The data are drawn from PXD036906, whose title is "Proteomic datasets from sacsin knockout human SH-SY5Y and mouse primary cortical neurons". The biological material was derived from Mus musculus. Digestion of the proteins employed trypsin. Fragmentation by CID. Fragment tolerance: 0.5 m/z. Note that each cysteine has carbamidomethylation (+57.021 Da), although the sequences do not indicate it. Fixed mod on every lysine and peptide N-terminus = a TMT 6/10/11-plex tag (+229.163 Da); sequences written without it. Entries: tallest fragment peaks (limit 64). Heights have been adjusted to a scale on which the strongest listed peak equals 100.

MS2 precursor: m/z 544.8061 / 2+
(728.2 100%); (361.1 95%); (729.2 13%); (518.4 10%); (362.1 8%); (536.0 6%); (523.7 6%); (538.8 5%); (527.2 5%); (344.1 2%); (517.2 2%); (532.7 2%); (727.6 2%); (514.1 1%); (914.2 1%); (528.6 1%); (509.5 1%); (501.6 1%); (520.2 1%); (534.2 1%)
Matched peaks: 361.1 (y2 +WR), 728.2 (b5), 362.1 (y2 13C), 729.2 (b5 13C)
Matches: {"GVINDWR": "low", "GQLAEWR": "very low"}
More than one sequence is compatible with the scan.
Neutral mass: 1087.598 Da